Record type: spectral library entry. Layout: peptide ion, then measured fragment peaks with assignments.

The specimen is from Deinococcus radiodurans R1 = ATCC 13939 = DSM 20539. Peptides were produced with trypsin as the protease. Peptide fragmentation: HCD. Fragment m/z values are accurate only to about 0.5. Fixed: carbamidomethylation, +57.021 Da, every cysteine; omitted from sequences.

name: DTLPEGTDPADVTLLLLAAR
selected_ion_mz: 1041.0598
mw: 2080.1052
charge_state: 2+
│ m/e │ height % │ Ion │
│ 187.13 │ 5 │  │
│ 199.18 │ 8 │ b2-H2O │
│ 217.18 │ 8 │ b2 │
│ 227.20 │ 15 │  │
│ 239.34 │ 5 │  │
│ 240.07 │ 5 │  │
│ 284.24 │ 13 │  │
│ 312.18 │ 6 │ b3-H2O │
│ 312.99 │ 4 │  │
│ 317.33 │ 15 │ y3 │
│ 328.31 │ 8 │  │
│ 340.31 │ 6 │  │
│ 357.11 │ 4 │  │
│ 367.24 │ 9 │  │
│ 383.06 │ 6 │  │
│ 385.16 │ 12 │  │
│ 393.79 │ 4 │  │
│ 399.13 │ 5 │  │
│ 400.26 │ 5 │  │
│ 428.43 │ 4 │  │
│ 430.26 │ 7 │ y4 │
│ 437.21 │ 5 │  │
│ 482.30 │ 13 │  │
│ 500.33 │ 25 │  │
│ 543.34 │ 13 │ y5 or y10++ │
│ 595.39 │ 8 │ b6-H2O │
│ 613.56 │ 9 │ b6 │
│ 622.32 │ 5 │  │
│ 632.42 │ 6 │  │
│ 656.55 │ 17 │ y6 │
│ 714.46 │ 6 │ b7 │
│ 724.38 │ 6 │  │
│ 733.12 │ 5 │  │
│ 758.42 │ 6 │  │
│ 769.74 │ 7 │ y7 │
│ 781.34 │ 5 │  │
│ 783.35 │ 8 │  │
│ 795.42 │ 7 │  │
│ 820.49 │ 5 │  │
│ 839.09 │ 5 │  │
│ 851.58 │ 7 │  │
│ 852.81 │ 6 │  │
│ 868.04 │ 21 │  │
│ 870.93 │ 22 │ y8 │
│ 876.62 │ 47 │ y17++ │
│ 932.98 │ 9 │  │
│ 969.86 │ 35 │ y9 │
│ 975.01 │ 5 │  │
│ 983.60 │ 6 │  │
│ 991.20 │ 13 │  │
│ 1022.76 │ 5 │  │
│ 1028.88 │ 7 │  │
│ 1035.03 │ 5 │  │
│ 1045.63 │ 4 │  │
│ 1252.93 │ 100 │ y12 │
│ 1253.93 │ 22 │ y12 iso1 │
│ 1368.03 │ 14 │ y13 │
│ 1369.06 │ 8 │ y13 iso1 │
│ 1469.02 │ 14 │ y14 │
│ 1526.14 │ 27 │ y15 │
│ 1527.15 │ 4 │ y15 iso1 │
│ 1655.31 │ 5 │  │
│ 1752.12 │ 21 │ y17 │
│ 1753.22 │ 13 │ y17 iso1 │
P(correct): 99%